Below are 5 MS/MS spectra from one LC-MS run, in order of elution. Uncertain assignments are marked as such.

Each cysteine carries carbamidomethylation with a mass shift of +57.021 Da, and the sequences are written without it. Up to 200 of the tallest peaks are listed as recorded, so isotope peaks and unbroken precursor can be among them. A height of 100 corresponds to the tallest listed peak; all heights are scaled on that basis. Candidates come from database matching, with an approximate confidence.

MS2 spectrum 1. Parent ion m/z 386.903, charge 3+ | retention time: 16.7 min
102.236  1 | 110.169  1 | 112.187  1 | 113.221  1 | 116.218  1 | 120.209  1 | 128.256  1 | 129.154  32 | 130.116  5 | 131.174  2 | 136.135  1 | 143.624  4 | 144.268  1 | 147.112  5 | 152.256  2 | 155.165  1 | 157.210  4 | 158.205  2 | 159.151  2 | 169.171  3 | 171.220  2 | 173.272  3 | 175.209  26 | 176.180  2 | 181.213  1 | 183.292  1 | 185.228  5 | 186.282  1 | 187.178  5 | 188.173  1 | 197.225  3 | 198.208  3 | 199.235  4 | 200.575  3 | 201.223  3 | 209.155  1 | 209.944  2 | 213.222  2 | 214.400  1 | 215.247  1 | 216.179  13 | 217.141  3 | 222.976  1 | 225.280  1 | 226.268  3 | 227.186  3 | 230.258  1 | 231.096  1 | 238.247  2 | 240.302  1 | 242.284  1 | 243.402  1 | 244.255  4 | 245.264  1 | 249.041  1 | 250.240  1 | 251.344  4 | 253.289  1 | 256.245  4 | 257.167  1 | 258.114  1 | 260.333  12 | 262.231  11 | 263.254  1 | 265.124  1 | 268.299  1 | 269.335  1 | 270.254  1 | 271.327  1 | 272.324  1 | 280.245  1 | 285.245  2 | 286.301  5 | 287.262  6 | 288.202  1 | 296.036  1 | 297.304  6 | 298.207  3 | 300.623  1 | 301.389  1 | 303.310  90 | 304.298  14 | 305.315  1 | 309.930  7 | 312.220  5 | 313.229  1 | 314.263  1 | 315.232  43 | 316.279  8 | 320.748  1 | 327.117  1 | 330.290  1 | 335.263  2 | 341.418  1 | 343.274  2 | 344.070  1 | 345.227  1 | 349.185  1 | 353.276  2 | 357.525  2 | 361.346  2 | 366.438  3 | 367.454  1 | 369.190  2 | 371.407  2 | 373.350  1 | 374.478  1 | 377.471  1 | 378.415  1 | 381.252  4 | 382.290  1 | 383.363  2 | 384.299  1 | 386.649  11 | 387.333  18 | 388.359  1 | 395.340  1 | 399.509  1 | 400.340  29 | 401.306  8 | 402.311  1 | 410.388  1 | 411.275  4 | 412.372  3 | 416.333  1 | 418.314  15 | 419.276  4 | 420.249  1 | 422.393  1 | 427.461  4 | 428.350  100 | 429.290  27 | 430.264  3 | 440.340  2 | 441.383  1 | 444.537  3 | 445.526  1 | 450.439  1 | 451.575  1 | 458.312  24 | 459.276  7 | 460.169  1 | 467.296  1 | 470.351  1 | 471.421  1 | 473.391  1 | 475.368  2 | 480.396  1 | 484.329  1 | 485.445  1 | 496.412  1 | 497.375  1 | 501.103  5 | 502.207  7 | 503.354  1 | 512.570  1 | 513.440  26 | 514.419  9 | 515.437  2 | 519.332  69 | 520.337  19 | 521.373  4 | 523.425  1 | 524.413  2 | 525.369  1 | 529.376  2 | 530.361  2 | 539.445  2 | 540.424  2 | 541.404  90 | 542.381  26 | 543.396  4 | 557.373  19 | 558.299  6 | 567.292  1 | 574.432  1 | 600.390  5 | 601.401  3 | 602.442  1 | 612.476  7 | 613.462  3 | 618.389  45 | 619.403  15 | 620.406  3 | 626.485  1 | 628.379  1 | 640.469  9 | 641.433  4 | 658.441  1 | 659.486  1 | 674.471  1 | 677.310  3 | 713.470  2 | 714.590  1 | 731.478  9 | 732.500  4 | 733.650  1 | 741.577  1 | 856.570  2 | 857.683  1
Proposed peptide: RSAILVTDKR
ID confidence: possible, 60%
Assignments: no assignments

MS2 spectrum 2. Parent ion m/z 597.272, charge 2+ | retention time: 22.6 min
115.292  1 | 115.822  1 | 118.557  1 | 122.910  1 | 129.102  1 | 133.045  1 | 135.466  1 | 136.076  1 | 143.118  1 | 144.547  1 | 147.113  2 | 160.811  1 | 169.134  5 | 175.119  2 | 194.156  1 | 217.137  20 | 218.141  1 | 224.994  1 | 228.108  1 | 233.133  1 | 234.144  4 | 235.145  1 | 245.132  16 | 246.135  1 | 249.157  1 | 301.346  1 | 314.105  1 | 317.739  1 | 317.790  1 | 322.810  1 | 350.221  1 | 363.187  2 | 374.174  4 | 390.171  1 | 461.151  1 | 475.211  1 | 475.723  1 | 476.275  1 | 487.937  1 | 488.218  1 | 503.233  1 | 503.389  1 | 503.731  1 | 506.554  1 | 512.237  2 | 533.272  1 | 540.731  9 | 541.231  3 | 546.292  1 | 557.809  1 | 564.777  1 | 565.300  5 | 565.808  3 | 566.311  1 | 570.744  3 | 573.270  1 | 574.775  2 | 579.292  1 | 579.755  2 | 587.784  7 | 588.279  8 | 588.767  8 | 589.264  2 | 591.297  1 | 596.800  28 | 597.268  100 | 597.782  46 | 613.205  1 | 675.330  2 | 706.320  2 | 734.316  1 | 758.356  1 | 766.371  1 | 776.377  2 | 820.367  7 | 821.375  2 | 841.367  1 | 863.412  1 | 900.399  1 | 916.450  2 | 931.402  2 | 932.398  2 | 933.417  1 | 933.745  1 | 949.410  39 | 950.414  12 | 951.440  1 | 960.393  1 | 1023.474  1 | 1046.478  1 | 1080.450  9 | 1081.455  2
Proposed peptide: IMENDDLESK
ID confidence: confident, 99%
Mods: none
Calculated mass: 1192.5282 Da
Assignments:
y1-H2O	129.10
y1	147.11
a2	217.14
a2 13C	218.14
y2	234.14
y2 13C	235.15
b2	245.13
b2 13C	246.14
y3	363.19
b3	374.17
y8^2+	475.21
y4	476.28
b4	488.22
y9^2+	540.73
y9^2+ 13C	541.23
y5	591.30
precursor^2+	597.27
y6	706.32
y7	820.37
y7 13C	821.38
y8-H2O	931.40
a8	932.40
y8	949.41
y8 13C	950.41
b8	960.39
y9	1080.45
y9 13C	1081.46

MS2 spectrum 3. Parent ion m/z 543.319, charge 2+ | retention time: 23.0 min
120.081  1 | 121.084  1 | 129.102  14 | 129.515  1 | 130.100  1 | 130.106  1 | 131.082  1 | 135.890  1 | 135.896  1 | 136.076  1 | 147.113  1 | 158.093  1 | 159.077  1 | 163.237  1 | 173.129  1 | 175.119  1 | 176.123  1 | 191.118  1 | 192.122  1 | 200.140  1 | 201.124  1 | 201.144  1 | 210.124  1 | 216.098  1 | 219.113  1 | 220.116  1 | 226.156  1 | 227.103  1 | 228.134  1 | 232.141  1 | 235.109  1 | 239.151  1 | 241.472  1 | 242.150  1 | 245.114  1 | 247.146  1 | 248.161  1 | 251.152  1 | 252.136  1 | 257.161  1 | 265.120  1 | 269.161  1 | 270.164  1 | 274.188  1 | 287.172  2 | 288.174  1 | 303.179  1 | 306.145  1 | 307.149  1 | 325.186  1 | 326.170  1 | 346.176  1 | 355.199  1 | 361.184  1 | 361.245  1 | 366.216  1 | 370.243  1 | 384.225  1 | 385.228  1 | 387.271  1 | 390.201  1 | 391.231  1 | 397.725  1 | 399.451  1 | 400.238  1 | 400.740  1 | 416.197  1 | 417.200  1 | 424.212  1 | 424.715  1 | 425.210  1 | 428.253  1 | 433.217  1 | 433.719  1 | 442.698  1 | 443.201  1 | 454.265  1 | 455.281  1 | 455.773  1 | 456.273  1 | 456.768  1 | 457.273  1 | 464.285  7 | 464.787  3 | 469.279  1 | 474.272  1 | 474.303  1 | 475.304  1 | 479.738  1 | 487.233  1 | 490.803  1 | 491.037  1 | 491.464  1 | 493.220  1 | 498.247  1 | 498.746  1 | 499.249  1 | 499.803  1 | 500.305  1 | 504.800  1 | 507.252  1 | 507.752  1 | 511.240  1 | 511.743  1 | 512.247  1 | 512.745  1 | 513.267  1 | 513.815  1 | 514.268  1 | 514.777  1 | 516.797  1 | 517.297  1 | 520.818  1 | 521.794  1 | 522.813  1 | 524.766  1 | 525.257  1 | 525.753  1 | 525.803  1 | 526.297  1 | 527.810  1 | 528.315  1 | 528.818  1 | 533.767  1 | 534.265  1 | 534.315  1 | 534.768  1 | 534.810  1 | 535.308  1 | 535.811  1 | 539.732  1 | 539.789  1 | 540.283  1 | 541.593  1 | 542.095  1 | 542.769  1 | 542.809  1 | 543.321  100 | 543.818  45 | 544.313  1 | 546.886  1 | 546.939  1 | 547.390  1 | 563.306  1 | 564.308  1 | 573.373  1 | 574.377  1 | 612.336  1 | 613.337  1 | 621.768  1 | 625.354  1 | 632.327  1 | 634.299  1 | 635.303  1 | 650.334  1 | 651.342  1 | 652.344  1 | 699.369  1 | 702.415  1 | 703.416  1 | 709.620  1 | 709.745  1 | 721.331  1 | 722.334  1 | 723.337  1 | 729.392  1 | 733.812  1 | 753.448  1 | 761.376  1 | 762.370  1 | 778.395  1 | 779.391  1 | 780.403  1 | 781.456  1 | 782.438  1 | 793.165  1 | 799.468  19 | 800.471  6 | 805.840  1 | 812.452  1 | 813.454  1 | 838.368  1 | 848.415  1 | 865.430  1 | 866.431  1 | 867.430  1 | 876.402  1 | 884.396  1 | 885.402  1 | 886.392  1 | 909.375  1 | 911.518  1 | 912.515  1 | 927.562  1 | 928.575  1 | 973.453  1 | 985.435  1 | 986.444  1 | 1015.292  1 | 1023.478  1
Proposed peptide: SAKPEVSLVR
ID confidence: confident, 99%
Mods: none
Calculated mass: 1084.6241 Da
Assignments:
a2	131.08
y1-NH3	158.09
b2	159.08
internal SL-CO	173.13
y1	175.12
y1 13C	176.12
internal AK	200.14
internal SL	201.12
internal AK 13C	201.14
internal KP	226.16
internal PE	227.10
y2-NH3	257.16
b3-H2O	269.16
b3-H2O 13C	270.16
y2	274.19
b3	287.17
b3 13C	288.17
internal PEV	326.17
internal KPE	355.20
b4-H2O	366.22
y3-NH3	370.24
b4	384.23
b4 13C	385.23
y3	387.27
y7-H2O^2+	391.23
b8-H2O^2+	397.73
y7^2+	400.24
y7^2+ 13C	400.74
internal KPEV	454.27
y8-H2O^2+	455.28
y8-NH3^2+	455.77
y8-NH3^2+ 13C	456.27
y8^2+	464.29
y8^2+ 13C	464.79
y4	474.30
y4 13C	475.30
y9-H2O^2+	490.80
y9^2+	499.80
y9^2+ 13C	500.31
b5	513.27
b5 13C	514.27
precursor-H2O^2+	534.32
precursor-NH3^2+	534.81
precursor-NH3^2+ 13C	535.31
precursor-NH3^2+ 13C2	535.81
precursor^2+	543.32
precursor^2+ 13C	543.82
y5	573.37
y5 13C	574.38
b6	612.34
b6 13C	613.34
internal PEVSLV	625.35
b7	699.37
y6	702.42
y6 13C	703.42
y7-H2O	781.46
y7-NH3	782.44
y7	799.47
y7 13C	800.47
b8	812.45
b8 13C	813.45
b9	911.52
b9 13C	912.52
y8	927.56
Probably co-isolated: AFSQSSDLTK/2 at m/z 542.27, with y1 147.11, b2 219.11, y2 248.16, b3 306.15, y3 361.25, y5 563.31, y6 650.33, y7 778.40, y8 865.43

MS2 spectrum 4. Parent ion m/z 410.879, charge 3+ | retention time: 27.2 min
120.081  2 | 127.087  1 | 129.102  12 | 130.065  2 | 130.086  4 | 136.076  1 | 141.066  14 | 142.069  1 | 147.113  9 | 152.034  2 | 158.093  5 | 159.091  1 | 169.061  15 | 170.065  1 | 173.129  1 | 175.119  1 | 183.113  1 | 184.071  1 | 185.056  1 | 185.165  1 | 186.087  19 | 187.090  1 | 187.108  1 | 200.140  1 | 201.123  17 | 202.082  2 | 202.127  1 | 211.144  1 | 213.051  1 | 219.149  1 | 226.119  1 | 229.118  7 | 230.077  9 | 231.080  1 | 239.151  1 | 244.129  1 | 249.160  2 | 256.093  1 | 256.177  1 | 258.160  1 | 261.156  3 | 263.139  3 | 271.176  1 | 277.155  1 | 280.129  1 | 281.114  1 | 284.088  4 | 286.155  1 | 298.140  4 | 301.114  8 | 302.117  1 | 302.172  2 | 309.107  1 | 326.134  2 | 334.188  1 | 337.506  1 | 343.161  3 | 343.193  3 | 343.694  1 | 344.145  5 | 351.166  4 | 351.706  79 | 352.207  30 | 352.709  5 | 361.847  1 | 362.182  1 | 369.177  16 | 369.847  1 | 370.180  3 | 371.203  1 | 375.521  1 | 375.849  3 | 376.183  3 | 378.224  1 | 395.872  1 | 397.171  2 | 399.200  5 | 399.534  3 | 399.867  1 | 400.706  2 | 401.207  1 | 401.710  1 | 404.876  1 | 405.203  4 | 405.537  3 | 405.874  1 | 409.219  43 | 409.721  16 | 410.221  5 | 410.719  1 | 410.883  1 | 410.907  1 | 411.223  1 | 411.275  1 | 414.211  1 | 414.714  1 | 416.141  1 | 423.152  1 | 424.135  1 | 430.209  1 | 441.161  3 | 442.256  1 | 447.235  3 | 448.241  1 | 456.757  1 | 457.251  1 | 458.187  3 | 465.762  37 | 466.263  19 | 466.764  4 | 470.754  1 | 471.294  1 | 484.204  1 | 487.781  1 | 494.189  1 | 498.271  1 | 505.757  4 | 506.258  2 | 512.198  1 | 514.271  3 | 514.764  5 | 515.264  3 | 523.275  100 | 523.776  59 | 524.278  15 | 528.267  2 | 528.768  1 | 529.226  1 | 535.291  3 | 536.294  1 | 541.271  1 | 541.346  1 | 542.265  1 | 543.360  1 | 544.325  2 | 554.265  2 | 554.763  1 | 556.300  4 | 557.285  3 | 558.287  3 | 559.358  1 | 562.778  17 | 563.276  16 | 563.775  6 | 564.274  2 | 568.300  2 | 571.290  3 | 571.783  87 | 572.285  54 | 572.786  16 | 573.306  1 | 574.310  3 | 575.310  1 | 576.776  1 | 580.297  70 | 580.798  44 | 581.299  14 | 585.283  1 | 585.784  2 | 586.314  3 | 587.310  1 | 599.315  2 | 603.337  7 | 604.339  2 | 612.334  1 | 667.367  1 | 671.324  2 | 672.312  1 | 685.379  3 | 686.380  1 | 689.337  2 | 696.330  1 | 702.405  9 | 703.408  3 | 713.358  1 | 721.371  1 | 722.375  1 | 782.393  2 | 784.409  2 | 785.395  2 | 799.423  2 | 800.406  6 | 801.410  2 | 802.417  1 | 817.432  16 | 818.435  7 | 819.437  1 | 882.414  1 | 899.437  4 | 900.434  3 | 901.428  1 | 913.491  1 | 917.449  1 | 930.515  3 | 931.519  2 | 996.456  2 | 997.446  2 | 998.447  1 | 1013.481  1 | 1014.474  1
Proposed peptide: ANDLDVRWNK
ID confidence: confident, 99%
Mods: none
Calculated mass: 1229.6153 Da
Assignments:
y1-H2O	129.10
y1-NH3	130.09
y1	147.11
a2	158.09
immonium W	159.09
b2-NH3	169.06
b2-NH3 13C	170.07
b2	186.09
b2 13C	187.09
internal DL-CO	201.12
internal ND-CO	202.08
internal DL-CO 13C	202.13
internal DL	229.12
internal ND	230.08
internal ND 13C	231.08
y2-NH3	244.13
internal VR	256.18
y2	261.16
b3-NH3	284.09
b3	301.11
b3 13C	302.12
y4^2+	302.17
internal NDL	343.16
y5-NH3^2+	343.19
y5-NH3^2+ 13C	343.69
internal DLD	344.15
y5^2+	351.71
y5^2+ 13C	352.21
y5^2+ 13C2	352.71
internal DVR	371.20
b4-NH3	397.17
y6-NH3^2+	400.71
y6-NH3^2+ 13C	401.21
y6-NH3^2+ 13C2	401.71
precursor-H2O^3+	404.88
precursor-NH3^3+	405.20
precursor-NH3^3+ 13C	405.54
precursor-NH3^3+ 13C2	405.87
y6^2+	409.22
y6^2+ 13C	409.72
y6^2+ 13C2	410.22
y6^2+ 13C3	410.72
y3-NH3	430.21
internal VRW	442.26
y3	447.24
y3 13C	448.24
y7-H2O^2+	456.76
y7-NH3^2+	457.25
internal NDLD	458.19
y7^2+	465.76
y7^2+ 13C	466.26
y7^2+ 13C2	466.76
b5-NH3	512.20
y8-H2O^2+	514.27
y8-NH3^2+	514.76
y8-NH3^2+ 13C	515.26
y8^2+	523.28
y8^2+ 13C	523.78
y8^2+ 13C2	524.28
b5	529.23
internal VRWN	556.30
internal DVRW	557.29
y9-H2O^2+	571.29
y9-NH3^2+	571.78
y9-NH3^2+ 13C	572.29
y9-NH3^2+ 13C2	572.79
y9^2+	580.30
y9^2+ 13C	580.80
y9^2+ 13C2	581.30
y4-NH3	586.31
y4	603.34
y4 13C	604.34
y5-NH3	685.38
y5-NH3 13C	686.38
y5	702.41
y5 13C	703.41
y6-H2O	799.42
y6-NH3	800.41
y6-NH3 13C	801.41
y6-NH3 13C2	802.42
y6	817.43
y6 13C	818.44
y6 13C2	819.44
y7-NH3	913.49
y7	930.52
y7 13C	931.52

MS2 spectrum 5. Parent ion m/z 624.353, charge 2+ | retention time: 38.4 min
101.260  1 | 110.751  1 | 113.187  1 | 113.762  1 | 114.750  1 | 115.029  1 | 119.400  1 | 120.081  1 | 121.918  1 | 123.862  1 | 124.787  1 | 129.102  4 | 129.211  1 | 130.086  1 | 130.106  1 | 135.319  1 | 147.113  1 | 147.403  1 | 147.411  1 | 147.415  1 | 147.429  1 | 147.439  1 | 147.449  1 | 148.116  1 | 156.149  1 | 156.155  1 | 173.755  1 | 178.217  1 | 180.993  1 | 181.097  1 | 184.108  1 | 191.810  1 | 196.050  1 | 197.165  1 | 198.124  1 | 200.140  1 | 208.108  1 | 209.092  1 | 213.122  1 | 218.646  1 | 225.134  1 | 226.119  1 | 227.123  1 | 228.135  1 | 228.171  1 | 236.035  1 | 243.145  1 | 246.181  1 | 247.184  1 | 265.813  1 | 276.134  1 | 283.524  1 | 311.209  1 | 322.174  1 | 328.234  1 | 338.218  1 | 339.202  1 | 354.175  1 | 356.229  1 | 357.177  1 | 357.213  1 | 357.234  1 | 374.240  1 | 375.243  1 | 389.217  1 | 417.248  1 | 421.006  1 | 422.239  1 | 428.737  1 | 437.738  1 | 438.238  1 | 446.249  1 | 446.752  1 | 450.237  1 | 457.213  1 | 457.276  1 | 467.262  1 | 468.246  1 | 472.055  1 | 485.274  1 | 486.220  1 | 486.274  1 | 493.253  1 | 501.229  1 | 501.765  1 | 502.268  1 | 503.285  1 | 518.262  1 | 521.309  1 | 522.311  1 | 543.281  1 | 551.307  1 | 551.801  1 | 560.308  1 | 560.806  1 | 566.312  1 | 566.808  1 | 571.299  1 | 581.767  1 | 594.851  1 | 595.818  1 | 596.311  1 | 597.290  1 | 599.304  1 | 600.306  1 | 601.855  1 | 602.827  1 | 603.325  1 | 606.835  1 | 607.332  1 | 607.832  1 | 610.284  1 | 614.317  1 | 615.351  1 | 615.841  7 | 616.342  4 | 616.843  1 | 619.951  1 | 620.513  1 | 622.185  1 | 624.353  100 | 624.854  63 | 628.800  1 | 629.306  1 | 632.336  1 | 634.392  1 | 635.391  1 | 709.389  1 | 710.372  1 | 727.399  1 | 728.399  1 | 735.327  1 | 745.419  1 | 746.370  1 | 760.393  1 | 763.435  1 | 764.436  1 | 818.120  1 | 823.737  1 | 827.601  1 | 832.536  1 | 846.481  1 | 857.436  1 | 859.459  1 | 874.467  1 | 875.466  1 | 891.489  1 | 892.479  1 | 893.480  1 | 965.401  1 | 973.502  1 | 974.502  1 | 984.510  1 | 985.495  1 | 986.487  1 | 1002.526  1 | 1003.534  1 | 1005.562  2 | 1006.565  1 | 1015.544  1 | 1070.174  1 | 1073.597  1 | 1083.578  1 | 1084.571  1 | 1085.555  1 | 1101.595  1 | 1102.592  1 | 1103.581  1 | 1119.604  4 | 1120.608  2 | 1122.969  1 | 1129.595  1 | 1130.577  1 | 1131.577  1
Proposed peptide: KNLEELFQVK
ID confidence: confident, 99%
Mods: none
Calculated mass: 1246.6921 Da
Assignments:
immonium F	120.08
y1-H2O	129.10
y1-NH3	130.09
y1-H2O 13C	130.11
y1	147.11
internal NL-CO	200.14
b2-H2O	225.13
b2-NH3	226.12
b2-NH3 13C	227.12
internal NL	228.14
y2-H2O	228.17
b2	243.15
y2	246.18
y2 13C	247.18
internal FQ	276.13
a3	328.23
b3-H2O	338.22
b3-NH3	339.20
b3	356.23
internal NLE	357.18
y3-NH3	357.21
b3 13C	357.23
y3	374.24
y3 13C	375.24
internal LFQ	389.22
b7-H2O^2+	428.74
b7^2+	437.74
b7^2+ 13C	438.24
a4	457.28
b4-H2O	467.26
b4-NH3	468.25
b4	485.27
internal NLEE	486.22
b4 13C	486.27
b8-NH3^2+	493.25
b8^2+	501.77
b8^2+ 13C	502.27
y8^2+	503.29
internal ELFQ	518.26
y4	521.31
y4 13C	522.31
y9^2+	560.31
y9^2+ 13C	560.81
b5-NH3	597.29
b5	614.32
precursor-H2O^2+	615.35
precursor-NH3^2+	615.84
precursor-NH3^2+ 13C	616.34
precursor-NH3^2+ 13C2	616.84
precursor^2+	624.35
precursor^2+ 13C	624.85
y5	634.39
y5 13C	635.39
b6-H2O	709.39
b6-NH3	710.37
b6	727.40
b6 13C	728.40
y6-H2O	745.42
y6	763.44
y6 13C	764.44
b7-NH3	857.44
b7	874.47
b7 13C	875.47
y7	892.48
y7 13C	893.48
b8-H2O	984.51
b8-NH3	985.50
b8	1002.53
b8 13C	1003.53
y8	1005.56
y8 13C	1006.57
a9	1073.60
b9-H2O	1083.58
b9-NH3	1084.57
b9	1101.60
b9 13C	1102.59
y9	1119.60
y9 13C	1120.61

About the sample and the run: Recorded for this sample: run type: standard. Fragmentation was carried out by HCD. These are synthetic peptides, not a digest.